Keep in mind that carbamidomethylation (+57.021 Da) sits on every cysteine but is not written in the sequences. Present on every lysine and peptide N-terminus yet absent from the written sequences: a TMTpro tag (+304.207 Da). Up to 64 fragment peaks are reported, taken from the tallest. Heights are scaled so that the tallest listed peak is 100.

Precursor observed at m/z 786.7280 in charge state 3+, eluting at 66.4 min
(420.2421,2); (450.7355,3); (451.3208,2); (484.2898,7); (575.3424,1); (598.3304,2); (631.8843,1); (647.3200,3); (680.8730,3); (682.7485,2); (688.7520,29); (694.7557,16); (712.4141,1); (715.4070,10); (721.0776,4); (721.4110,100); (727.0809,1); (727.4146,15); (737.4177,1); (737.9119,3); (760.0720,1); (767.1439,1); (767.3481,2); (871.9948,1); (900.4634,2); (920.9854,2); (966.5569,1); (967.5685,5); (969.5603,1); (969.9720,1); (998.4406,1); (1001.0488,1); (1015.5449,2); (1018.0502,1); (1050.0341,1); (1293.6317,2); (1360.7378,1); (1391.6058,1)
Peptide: DKDS(ph)IIS(ph)GRS(ph)K, 0.98
Theoretical neutral mass: 2357.1616 Da; Explained intensity: 16%; Bonds covered: 4 of 10; Protein match: Uncharacterized protein (PF3D7_1435600, Q8ILA8); Position in protein: 683-693; Organism: Plasmodium falciparum; Neutral mass: 2357.162 Da
Fragment assignments: 451.32 -> y1 +K, 998.44 -> y5, 1391.61 -> y8 +S(ph)II, 969.97 -> y10++ +KD, 420.24 -> b1 +D, 967.57 -> b3 +KD, 484.29 -> b3++, 1360.74 -> b6 +S(ph)II, 680.87 -> b6++, 900.46 -> y5-H3PO4, 450.74 -> y5-H3PO4++, 1293.63 -> y8-H3PO4, 647.32 -> y8-H3PO4++, 920.99 -> y10-H3PO4++, 575.34 -> b5-H3PO4++, 631.88 -> b6-H3PO4++

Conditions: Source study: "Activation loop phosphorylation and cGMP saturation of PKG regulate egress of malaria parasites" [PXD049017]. Species sampled: Plasmodium falciparum 3D7. Recorded for this sample: strain: 3D7; material: schizonts; treatment: compound 2 for 2 h then washout for 15 min; extract: phosphopeptides (SMOAC TiO2 and Fe-NTA), high pH reversed-phase fraction; tmt mix: PKG-GFP control, pkg T695A and pkg T695E lines (rapamycin treated), 3 biological x 2 technical replicates; fraction: 4. Proteolysis was carried out with trypsin. The measurements used Orbitrap Eclipse as the mass spectrometer and CID for fragmentation.